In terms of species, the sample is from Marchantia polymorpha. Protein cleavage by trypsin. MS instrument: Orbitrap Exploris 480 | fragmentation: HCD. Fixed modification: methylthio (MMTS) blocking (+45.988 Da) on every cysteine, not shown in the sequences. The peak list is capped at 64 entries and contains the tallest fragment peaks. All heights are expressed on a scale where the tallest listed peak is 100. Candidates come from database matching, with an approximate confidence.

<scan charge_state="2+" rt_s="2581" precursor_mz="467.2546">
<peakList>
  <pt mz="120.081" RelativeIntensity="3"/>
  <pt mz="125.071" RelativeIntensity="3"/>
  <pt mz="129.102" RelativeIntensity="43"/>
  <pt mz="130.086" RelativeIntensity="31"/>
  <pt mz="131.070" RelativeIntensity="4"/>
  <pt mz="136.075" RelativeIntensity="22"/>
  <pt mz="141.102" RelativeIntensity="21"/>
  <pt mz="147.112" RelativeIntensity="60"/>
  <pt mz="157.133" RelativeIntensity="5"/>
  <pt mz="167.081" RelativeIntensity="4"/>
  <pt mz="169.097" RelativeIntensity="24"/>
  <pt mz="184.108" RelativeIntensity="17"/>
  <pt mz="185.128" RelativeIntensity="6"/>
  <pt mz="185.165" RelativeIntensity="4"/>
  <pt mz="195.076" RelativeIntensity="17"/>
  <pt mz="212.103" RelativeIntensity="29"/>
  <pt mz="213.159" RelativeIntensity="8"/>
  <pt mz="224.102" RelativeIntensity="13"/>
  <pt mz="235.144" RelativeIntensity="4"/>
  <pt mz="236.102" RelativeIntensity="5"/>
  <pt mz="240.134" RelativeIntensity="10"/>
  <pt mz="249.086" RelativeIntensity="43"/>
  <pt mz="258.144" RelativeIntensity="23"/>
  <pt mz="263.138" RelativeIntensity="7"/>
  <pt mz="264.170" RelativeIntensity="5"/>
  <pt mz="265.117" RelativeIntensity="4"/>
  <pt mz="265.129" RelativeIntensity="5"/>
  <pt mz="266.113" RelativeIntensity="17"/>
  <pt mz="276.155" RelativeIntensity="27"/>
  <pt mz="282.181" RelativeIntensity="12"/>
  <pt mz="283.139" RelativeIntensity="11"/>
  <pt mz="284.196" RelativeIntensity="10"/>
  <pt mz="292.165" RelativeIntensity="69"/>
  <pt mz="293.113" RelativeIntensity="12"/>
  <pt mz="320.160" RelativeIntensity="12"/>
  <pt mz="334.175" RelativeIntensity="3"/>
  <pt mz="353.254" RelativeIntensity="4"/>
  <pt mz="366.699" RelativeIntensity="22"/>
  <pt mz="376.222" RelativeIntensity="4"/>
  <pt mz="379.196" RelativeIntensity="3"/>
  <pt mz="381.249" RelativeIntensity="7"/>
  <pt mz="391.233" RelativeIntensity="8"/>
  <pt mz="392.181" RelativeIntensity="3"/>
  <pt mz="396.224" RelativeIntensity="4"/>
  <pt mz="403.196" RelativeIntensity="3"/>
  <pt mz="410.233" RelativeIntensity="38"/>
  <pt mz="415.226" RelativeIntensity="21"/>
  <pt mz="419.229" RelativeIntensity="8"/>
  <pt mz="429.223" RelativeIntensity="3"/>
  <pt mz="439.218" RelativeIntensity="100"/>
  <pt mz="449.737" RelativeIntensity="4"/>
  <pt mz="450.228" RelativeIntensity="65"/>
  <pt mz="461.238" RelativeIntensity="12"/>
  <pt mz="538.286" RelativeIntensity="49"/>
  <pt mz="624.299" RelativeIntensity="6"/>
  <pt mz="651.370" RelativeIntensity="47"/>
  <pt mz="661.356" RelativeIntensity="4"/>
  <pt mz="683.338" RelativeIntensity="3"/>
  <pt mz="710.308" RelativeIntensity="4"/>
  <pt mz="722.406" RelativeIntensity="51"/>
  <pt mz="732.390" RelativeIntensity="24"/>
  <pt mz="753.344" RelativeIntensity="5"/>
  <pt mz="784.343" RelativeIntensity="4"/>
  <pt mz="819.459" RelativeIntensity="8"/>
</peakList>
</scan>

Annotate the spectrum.
147.11 y1, 276.16 y2, 439.22 y3, 538.29 y4, 651.37 y5, 722.41 y6, 819.46 y7, 410.23 y7²⁺, 212.10 b2, 283.14 b3, 396.22 b4, 129.10 y1-H2O, 130.09 y1-NH3, 258.14 y2-H2O, 195.08 b2-NH3, 265.13 b3-H2O, 266.11 b3-NH3, 379.20 b4-NH3, 184.11 a2, 141.10 int(PA-CO), 157.13 int(AL-CO), 169.10 int(PA), 185.13 int(AL), 185.17 int(LV-CO), 213.16 int(LV), 235.14 int(VY-CO), 263.14 int(VY), 265.12 int(YE-CO), 282.18 int(PAL), 284.20 int(ALV), 293.11 int(YE), 376.22 int(LVY), 381.25 int(PALV), 392.18 int(VYE), 136.08 imm. Y

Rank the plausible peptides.
NPALVYEK
Probability correct: 0.99

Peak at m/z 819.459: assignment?
m/z 819.459 represents y7, namely the last 7 residues (PALVYEK), charge 1+.

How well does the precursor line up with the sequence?
The computed m/z is 467.2556; the error is therefore -2.2 ppm.

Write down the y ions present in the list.
y1, y2, y3, y4, y5, y6 and y7.

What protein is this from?
S1 motif domain-containing protein (AXG93_2909s1020, A0A176WBY4), residues 331 to 338 (shared; other genes: 1).